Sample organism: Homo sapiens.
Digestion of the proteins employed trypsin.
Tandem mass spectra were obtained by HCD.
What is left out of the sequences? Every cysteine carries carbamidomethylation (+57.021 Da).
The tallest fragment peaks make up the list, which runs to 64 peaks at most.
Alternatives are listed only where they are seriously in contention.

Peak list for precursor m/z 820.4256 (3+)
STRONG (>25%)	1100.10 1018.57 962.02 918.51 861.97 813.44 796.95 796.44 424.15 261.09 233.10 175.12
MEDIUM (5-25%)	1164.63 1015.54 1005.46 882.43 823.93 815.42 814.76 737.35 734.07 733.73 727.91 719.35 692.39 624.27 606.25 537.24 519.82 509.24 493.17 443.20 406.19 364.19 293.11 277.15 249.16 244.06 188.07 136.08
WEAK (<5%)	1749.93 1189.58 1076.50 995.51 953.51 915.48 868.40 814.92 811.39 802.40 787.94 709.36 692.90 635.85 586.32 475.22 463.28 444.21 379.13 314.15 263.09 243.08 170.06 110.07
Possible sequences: {"MEYLSLMHAIVRTTPYLQHR": "99%"}
Molecular formula: C110H175N31O29S2
Precursor mass error: -2.6 ppm
Species: Homo sapiens
Neutral mass: 2458.255 Da
Assignments: 110.07 is imm H, 136.08 is imm Y, 175.12 is y(1), 233.10 is a(2), 243.08 is b(2)-H2O, 249.16 is int. YL-CO, 261.09 is b(2), 277.15 is int. YL, 293.11 is int. EY, 364.19 is int. YLS, 406.19 is int. EYL, 424.15 is b(3), 509.24 is a(4), 537.24 is b(4), 586.32 is y(9)++, 606.25 is b(5)-H2O, 624.27 is b(5), 635.85 is y(10)++, 692.39 is y(11)++, 709.36 is a(6), 719.35 is b(6)-H2O, 727.91 is y(12)++, 737.35 is b(6), 796.44 is y(13)++, 796.95 is y(13)++ 13C, 813.44 is y(6), 814.76 is p-NH3+++, 814.92 is b(14)-H2O++, 823.93 is b(14)++, 861.97 is y(14)++, 868.40 is b(7), 918.51 is y(15)++, 953.51 is y(16)-NH3++, 962.02 is y(16)++, 1005.46 is b(8), 1015.54 is y(8), 1018.57 is y(17)++, 1076.50 is b(9), 1100.10 is y(18)++, 1189.58 is b(10)